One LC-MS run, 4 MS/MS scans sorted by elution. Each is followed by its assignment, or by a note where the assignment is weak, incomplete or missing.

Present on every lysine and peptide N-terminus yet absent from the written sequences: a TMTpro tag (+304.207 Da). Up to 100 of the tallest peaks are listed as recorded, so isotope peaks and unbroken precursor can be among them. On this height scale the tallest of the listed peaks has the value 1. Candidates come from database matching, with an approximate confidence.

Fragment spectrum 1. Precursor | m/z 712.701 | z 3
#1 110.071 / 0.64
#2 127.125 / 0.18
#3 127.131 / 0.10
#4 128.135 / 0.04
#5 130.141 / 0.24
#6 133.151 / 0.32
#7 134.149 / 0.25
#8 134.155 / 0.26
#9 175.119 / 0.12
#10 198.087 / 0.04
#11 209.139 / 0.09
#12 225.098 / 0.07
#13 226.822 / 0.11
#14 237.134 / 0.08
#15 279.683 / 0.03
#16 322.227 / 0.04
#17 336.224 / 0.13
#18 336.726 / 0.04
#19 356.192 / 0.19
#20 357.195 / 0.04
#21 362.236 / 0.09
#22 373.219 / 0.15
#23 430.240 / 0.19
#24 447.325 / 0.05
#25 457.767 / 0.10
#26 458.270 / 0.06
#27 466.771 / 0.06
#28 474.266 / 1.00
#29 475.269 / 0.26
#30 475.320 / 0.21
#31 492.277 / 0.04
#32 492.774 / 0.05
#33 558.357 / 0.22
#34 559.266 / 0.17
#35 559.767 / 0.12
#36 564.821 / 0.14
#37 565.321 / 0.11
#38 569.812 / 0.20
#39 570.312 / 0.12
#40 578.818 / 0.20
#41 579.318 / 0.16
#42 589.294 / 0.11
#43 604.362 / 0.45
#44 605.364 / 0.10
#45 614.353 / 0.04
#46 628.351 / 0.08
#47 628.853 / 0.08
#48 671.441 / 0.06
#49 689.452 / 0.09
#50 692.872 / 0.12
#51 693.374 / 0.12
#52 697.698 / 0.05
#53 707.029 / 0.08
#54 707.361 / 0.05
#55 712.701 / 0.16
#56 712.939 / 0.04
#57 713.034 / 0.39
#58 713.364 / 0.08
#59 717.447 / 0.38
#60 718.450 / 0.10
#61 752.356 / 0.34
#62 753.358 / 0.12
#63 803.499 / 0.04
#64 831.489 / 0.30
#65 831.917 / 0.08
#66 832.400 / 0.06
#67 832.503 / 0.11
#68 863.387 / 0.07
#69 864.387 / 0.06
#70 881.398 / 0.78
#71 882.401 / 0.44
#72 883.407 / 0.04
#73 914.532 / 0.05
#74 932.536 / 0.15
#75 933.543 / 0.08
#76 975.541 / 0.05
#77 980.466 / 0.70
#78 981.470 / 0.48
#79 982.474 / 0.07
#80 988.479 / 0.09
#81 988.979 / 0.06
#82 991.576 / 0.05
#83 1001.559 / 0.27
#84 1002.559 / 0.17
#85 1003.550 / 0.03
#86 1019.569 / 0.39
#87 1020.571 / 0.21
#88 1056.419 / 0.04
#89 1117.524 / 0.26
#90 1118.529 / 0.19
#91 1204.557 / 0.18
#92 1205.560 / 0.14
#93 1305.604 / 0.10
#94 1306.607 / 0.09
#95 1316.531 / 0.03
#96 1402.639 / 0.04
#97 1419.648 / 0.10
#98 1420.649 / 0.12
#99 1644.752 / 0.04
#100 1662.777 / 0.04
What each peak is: y1 +R (175.12); y3 +PT (373.22); y4 +T (474.27); y5 +D (589.29); y6 +Y (752.36); y7 +E (881.40); y8 +V (980.47); y9 +H (1117.52); y9(2+) (559.27); y10 +S (1204.56); y11 +T (1305.60); y12 +N (1419.65); b1 +G (362.24); b2 +I (475.32); b3 +T[+27.9949] (604.36); b4 +I (717.45); b5 +N (831.49); b6 +T (932.54); b7 +S (1019.57); b8(2+) +H (578.82); b9(2+) +V (628.35); b10(2+) +E (692.87); b12(2+) +YD (831.92); y3-NH3 (356.19); y7-H2O (863.39); y14-NH3 (1644.75); b6-H2O (914.53); b7-H2O (1001.56); b8-H2O(2+) (569.81); a2 (447.33); a4 (689.45); a7 (991.58); parent-NH3(3+) (707.03); parent(3+) (712.70); internal-HV-CO (209.14); internal-SH (225.10); internal-HV (237.13); immonium H (110.07); tag reporter (127.13); tag reporter (127.13); tag reporter (128.14); tag reporter (130.14); tag reporter (133.15); tag reporter (134.15); tag reporter (134.16); y3-NH3 M+1 (357.20); y4 M+1 (475.27); y9(2+) M+1 (559.77); b8-H2O(2+) M+1 (570.31); b8(2+) M+1 (579.32); b3 M+1 (605.36); b9(2+) M+1 (628.85); b10(2+) M+1 (693.37); parent-NH3(3+) M+1 (707.36); parent(3+) M+1 (713.03); parent(3+) M+2 (713.36); b4 M+1 (718.45); y6 M+1 (753.36); y7-H2O M+1 (864.39); y7 M+1 (882.40); y7 M+2 (883.41); b6 M+1 (933.54); y8 M+1 (981.47); y8 M+2 (982.47); b7-H2O M+1 (1002.56); b7 M+1 (1020.57); y9 M+1 (1118.53); y10 M+1 (1205.56); y11 M+1 (1306.61); y12 M+1 (1420.65)
Call: GIT[+27.9949]INTSHVEYDTPTR, good, 90%
Intensity explained: 87%
Cleavages seen: 14 of 15
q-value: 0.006
Order not fixed by the main ion series: P14-T15

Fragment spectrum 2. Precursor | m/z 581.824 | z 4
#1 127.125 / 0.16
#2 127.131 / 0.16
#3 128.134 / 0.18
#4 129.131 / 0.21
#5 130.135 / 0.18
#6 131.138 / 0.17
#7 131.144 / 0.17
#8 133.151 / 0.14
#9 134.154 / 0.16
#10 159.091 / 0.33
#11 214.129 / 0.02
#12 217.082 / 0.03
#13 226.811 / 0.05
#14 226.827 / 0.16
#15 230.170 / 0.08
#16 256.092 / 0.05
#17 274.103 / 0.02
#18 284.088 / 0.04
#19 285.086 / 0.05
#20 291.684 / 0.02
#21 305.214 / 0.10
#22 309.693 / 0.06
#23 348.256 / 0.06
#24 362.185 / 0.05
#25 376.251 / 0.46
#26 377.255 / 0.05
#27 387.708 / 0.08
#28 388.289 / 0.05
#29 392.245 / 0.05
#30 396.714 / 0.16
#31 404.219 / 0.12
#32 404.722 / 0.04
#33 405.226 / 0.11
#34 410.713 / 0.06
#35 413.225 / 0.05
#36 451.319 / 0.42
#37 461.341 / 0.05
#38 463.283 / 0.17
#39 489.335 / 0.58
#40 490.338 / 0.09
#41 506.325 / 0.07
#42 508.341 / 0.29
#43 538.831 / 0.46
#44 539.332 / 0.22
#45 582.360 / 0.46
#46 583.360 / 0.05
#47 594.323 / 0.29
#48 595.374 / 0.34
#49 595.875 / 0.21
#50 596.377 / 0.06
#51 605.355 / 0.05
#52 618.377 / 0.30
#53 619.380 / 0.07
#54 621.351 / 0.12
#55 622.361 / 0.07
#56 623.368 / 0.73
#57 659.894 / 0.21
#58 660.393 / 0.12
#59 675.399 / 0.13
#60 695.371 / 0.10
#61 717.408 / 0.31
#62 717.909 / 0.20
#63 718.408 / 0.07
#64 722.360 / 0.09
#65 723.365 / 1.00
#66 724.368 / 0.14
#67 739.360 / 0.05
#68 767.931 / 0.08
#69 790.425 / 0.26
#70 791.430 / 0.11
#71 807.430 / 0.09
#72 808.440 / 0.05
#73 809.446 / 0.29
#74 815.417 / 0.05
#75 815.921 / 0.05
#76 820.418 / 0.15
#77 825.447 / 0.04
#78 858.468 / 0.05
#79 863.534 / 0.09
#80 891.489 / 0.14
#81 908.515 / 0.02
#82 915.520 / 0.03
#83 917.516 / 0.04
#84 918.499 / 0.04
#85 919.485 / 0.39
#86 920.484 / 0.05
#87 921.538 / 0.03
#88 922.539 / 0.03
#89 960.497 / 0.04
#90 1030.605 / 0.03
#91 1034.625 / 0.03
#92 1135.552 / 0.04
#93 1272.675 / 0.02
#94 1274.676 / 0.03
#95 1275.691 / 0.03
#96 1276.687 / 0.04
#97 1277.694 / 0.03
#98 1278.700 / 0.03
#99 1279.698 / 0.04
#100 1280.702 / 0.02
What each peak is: y1 +K (451.32); y2(2+) +M (291.68); y5 +PAI (863.53); y7(2+) +GR (538.83); y8(2+) +I (595.37); y9(2+) +E (659.89); y10(2+) +S[+27.9949] (717.41); y11(2+) +T (767.93); y12(2+) +D (825.45); b1 +A (376.25); b2 +L (489.34); b3 +E (618.38); b4 +G (675.40); b5 +D (790.43); b8 +TS[+27.9949]E (1135.55); b13(2+) (815.42); a1 (348.26); a2 (461.34); internal-GDT-H2O (256.09); internal-GDT (274.10); intact tag (305.21); tag reporter (127.13); tag reporter (127.13); tag reporter (128.13); tag reporter (129.13); tag reporter (130.14); tag reporter (131.14); tag reporter (131.14); tag reporter (133.15); tag reporter (134.15); b1 M+1 (377.26); b2 M+1 (490.34); y7(2+) M+1 (539.33); y8(2+) M+1 (595.88); y8(2+) M+2 (596.38); b3 M+1 (619.38); y9(2+) M+1 (660.39); y10(2+) M+1 (717.91); y10(2+) M+2 (718.41); b5 M+1 (791.43); b13(2+) M+1 (815.92)
Call: ALEGDTS[+27.9949]EIGRPAIMK, good, 90%
Intensity explained: 49%
Cleavages seen: 13 of 15
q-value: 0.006
Source protein: Elongation factor Tu (tuf, Q6MJ00)
Order not fixed by the main ion series: G10-R11, P12-A13

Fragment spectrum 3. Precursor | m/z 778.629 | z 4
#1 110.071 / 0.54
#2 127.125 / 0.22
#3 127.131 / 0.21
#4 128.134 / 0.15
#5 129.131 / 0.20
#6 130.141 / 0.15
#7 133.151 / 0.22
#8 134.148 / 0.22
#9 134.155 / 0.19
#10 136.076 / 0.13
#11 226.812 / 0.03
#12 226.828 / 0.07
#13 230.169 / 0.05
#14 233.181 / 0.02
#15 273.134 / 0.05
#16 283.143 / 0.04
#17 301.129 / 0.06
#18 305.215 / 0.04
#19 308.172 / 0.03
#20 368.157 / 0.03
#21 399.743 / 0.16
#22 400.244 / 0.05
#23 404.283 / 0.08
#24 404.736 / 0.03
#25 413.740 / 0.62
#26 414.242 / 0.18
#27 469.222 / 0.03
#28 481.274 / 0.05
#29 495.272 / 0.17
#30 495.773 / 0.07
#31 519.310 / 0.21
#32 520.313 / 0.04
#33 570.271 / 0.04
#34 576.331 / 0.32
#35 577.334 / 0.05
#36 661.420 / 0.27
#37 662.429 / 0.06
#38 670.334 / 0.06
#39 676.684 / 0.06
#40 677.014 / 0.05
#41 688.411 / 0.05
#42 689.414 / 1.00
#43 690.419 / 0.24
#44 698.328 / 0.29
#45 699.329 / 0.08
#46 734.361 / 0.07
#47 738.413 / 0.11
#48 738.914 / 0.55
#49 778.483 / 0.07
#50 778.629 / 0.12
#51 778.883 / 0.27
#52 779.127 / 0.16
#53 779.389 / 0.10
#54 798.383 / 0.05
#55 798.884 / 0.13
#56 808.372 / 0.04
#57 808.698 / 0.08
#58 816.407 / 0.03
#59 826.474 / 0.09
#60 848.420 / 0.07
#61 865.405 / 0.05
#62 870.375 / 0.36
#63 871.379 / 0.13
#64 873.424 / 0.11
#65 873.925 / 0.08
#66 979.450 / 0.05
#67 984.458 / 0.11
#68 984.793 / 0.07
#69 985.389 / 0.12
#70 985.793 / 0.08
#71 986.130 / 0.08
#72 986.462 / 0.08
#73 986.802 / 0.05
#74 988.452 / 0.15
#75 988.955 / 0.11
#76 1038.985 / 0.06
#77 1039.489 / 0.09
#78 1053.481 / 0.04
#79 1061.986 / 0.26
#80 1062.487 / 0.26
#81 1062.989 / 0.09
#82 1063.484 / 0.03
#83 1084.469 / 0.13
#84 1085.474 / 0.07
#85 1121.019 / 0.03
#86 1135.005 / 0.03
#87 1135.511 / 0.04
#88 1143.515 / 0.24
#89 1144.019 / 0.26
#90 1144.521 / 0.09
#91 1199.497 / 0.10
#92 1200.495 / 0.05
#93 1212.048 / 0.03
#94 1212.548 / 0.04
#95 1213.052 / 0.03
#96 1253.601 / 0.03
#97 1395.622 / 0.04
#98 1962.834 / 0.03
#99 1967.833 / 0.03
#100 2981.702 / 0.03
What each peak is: y3 +YMR (469.22); y4 +T (570.27); y5 +Q (698.33); y7 +GD (870.38); y9 +VD (1084.47); y10 +D (1199.50); y11(2+) +K (816.41); y12(2+) +N (873.42); y14(2+) +S[+27.9949]D (988.45); y15(2+) +F (1061.99); y16(2+) +Y (1143.52); y17(2+) +H (1212.05); y17(3+) (808.37); b1 +V (404.28); b2 +D (519.31); b3 +G (576.33); b4 +L (689.41); b5 +H (826.47); b5(2+) (413.74); b6(2+) +Y (495.27); b12(3+) (676.68); y14-H2O(2+) (979.45); y15-NH3(2+) (1053.48); b5-H2O(2+) (404.74); a4 (661.42); parent(4+) (778.63); internal-HY-CO (273.13); internal-HY (301.13); internal-GLH (308.17); immonium H (110.07); immonium Y (136.08); intact tag (305.22); tag reporter (127.13); tag reporter (127.13); tag reporter (128.13); tag reporter (129.13); tag reporter (130.14); tag reporter (133.15); tag reporter (134.15); tag reporter (134.16); b5(2+) M+1 (414.24); b6(2+) M+1 (495.77); b2 M+1 (520.31); b3 M+1 (577.33); a4 M+1 (662.43); b12(3+) M+1 (677.01); b4 M+1 (690.42); y5 M+1 (699.33); parent(4+) M+1 (778.88); parent(4+) M+2 (779.13); y7 M+1 (871.38); y12(2+) M+1 (873.93); y14(2+) M+1 (988.96); y15(2+) M+1 (1062.49); y15(2+) M+2 (1062.99); y15(2+) M+3 (1063.48); y9 M+1 (1085.47); y16(2+) M+1 (1144.02); y16(2+) M+2 (1144.52); y10 M+1 (1200.50); y17(2+) M+1 (1212.55); y17(2+) M+2 (1213.05)
Call: VDGLHYFS[+27.9949]DNKDVDGDQTYMR, good, 90%
Intensity explained: 77%
Cleavages seen: 15 of 20
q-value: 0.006
Order not fixed by the main ion series: S8-D9, V13-D14, G15-D16, Y19-R21

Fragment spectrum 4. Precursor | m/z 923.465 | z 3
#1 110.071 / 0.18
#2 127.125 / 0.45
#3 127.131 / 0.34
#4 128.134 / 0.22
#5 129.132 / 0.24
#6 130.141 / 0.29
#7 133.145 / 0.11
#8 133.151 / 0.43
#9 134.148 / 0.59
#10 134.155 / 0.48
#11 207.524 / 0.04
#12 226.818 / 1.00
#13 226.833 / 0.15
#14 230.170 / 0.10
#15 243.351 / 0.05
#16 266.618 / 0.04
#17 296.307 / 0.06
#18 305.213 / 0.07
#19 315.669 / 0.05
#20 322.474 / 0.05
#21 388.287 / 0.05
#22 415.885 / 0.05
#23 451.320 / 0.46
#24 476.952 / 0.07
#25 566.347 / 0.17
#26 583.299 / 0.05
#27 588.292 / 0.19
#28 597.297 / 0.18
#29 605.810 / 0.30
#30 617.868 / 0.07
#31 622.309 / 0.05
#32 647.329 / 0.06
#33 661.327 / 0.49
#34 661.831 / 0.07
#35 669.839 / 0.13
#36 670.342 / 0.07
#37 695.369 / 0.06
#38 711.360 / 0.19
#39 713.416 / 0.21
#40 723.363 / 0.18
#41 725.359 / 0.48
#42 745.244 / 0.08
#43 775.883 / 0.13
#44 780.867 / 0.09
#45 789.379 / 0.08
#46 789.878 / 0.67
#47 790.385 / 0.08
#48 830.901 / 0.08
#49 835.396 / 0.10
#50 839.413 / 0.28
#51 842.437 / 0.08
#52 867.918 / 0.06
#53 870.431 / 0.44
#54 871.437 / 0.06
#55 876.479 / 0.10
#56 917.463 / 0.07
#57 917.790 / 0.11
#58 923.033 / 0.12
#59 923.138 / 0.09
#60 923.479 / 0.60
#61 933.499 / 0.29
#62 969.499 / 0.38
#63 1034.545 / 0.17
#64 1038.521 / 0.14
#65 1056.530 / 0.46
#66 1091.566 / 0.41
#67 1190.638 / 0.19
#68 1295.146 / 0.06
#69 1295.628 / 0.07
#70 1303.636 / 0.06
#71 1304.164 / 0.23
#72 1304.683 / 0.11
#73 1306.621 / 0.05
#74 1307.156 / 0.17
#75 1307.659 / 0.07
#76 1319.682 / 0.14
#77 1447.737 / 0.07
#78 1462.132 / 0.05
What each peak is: y1 +K (451.32); y2 +D (566.35); y3 +F (713.42); y4 +Y (876.48); y5 +G (933.50); y6 +T (1034.55); y7 +G (1091.57); y8 +V (1190.64); y9 +E (1319.68); y10 +Q (1447.74); b3 +D[-18.0106]GY (622.31); b4 +T (723.36); b5 +F (870.43); b6 +V (969.50); b7 +S (1056.53); b8(2+) +H (597.30); b9(2+) +Q (661.33); b10(2+) +Q (725.36); b11(2+) +E (789.88); b12(2+) +V (839.41); b13(2+) +G (867.92); b7-H2O (1038.52); b8-H2O(2+) (588.29); b9-H2O (1303.64); b11-H2O(2+) (780.87); b12-NH3(2+) (830.90); a4 (695.37); a5 (842.44); parent-H2O(3+) (917.46); immonium H (110.07); intact tag (305.21); tag reporter (127.13); tag reporter (127.13); tag reporter (128.13); tag reporter (129.13); tag reporter (130.14); tag reporter (133.15); tag reporter (133.15); tag reporter (134.15); tag reporter (134.16); b9(2+) M+1 (661.83); b11(2+) M+1 (790.39); b5 M+1 (871.44); parent-H2O(3+) M+1 (917.79)
Call: D[-18.0106]GYTFVSHQQEVGTGYFDK, fair, 75%; DGYT[-18.0106]FVSHQQEVGTGYFDK, speculative, 10%

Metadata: Digestion of the proteins employed trypsin. The instrument was Orbitrap Fusion Lumos.